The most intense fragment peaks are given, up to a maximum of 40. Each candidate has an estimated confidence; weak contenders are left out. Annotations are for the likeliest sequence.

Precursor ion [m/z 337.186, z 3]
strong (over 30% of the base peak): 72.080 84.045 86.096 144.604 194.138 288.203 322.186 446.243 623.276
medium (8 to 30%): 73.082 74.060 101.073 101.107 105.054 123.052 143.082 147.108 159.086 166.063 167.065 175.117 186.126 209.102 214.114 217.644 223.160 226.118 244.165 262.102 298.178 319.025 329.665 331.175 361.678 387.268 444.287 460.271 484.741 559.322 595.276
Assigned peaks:
| m/z | ion |
|---|---|
| 72.080 | Imm-V |
| 73.082 | Imm-V isotope |
| 84.045 | Imm-E-H2O |
| 86.096 | Imm-L/I |
| 105.054 | b2++ |
| 144.604 | y2++ |
| 175.117 | y1 |
| 194.138 | y3++ |
| 209.102 | b2 |
| 226.118 | b4++ |
| 288.203 | y2 |
| 322.186 | b3 |
| 331.175 | prec-H2O+++ |
| 361.678 | b7++ |
| 387.268 | y3 |
| 444.287 | y4 |
| 559.322 | y5 |
| 595.276 | a6 |
| 623.276 | b6 |
Best hit: AHLEN[Deamidated]GVLR (98%)
Modified residues: deamidation on N5
Share of listed intensity explained: 66%
Protein match: SHSP domain-containing protein (L484_016474, W9QR81)
Neutral mass: 1008.536 Da
Residues whose order the peaks leave open: A1-H2

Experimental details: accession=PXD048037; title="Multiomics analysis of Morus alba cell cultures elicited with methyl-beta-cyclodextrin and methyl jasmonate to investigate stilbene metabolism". The sample was sourced from Morus alba. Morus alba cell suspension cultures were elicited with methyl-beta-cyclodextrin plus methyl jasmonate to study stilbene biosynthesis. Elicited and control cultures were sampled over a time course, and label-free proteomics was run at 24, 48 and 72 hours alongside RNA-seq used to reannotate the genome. Experimental condition: material: suspension culture cells; extract: total protein, phenol extraction, tryptic digest; treatment: control (unelicited); time: 72 h. The digesting enzyme was trypsin. Setup: 6550 iFunnel Q-TOF LC/MS, CID.